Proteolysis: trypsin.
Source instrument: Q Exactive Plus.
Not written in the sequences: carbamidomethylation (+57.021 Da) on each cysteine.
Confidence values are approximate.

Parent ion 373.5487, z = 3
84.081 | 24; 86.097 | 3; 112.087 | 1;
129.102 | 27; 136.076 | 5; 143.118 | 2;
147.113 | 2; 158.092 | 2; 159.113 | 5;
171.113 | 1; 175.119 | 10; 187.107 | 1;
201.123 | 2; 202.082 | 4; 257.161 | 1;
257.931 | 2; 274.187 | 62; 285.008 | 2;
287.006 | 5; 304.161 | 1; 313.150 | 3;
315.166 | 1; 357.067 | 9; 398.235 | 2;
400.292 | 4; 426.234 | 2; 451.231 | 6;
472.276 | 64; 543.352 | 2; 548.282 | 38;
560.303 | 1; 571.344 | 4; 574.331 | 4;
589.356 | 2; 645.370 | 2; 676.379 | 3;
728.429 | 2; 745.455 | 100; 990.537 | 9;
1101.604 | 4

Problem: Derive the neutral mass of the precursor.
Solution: 1117.624 Da, the result of (m/z minus 1.00728) times 3.

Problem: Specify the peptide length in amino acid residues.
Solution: 9 residues long.

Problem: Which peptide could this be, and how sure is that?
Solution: KSNLKPFER
Confidence: 0.99

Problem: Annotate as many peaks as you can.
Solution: 84.081 (imm K-NH3); 86.097 (imm L/I); 112.087 (imm R-NH3); 158.092 (y1-NH3); 175.119 (y1); 304.161 (y2); 313.150 (b3-NH3); 426.234 (b4-NH3); 451.231 (y3); 548.282 (y4); 676.379 (y5); 990.537 (y8)

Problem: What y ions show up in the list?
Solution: y1, y2, y3, y4, y5 and y8.